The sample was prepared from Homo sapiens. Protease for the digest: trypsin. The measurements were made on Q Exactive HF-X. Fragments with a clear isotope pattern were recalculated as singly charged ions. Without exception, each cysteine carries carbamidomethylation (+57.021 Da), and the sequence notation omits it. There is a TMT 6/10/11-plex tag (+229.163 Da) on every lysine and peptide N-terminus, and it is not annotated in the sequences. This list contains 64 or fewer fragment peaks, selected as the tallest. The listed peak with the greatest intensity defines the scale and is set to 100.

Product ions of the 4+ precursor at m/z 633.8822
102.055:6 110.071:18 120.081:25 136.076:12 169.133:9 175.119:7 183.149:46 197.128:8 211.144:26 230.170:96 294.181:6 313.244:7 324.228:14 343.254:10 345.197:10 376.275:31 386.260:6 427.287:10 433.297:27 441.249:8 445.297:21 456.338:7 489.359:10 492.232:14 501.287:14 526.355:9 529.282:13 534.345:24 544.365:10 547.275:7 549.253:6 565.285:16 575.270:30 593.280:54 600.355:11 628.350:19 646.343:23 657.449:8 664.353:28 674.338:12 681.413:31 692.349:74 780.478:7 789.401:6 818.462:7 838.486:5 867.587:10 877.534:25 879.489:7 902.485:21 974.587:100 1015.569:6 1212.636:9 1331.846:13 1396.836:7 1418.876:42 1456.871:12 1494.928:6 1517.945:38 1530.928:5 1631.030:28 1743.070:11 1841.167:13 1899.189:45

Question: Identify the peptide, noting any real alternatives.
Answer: DM[Oxidation]TVPILVSKPPVFTGK, confident, 99%

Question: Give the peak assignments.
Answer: y1+ at 376.275, y2+ at 433.297, y3+ at 534.345, y4+ at 681.413, y5+ at 780.478, y6+ at 877.534, y7+ at 974.587, y8+ at 1331.846, y9+ at 1418.876, y10+ at 1517.945, y11+ at 1631.030, y13+ at 1841.167, b1+ at 345.197, b2+ at 492.232, b3+ at 593.280, b4+ at 692.349, b5+ at 789.401, b6+ at 902.485, b7+ at 1015.569, b3-CH4SO+ at 529.282, b3-H2O+ at 575.270, b4-CH4SO+ at 628.350, b4-H2O+ at 674.338, b6-CH4SO+ at 838.486, b10-CH4SO+ at 1494.928, a3+ at 565.285, a4+ at 664.353, int VP-CO at 169.133, int PI-CO at 183.149, int VP at 197.128, int PI at 211.144, int PPV at 294.181, int PIL at 324.228, int SK-H2O at 427.287, int PPVF at 441.249, int SK at 445.297, int VSK-H2O at 526.355, int VSK at 544.365, int LVSK at 657.449, int PILVSK at 867.587, imm(F) at 120.081, tag ion at 230.170

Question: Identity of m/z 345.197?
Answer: The peak at m/z 345.197 comes from b1+, that is, the first residue (D), charge 1+.

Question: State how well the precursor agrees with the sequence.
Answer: Computed m/z 633.8824, giving -0.3 ppm error.

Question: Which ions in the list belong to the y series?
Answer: y1, y2, y3, y4, y5, y6, y7, y8, y9, y10, y11 and y13.

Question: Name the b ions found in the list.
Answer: b1, b2, b3, b4, b5, b6 and b7.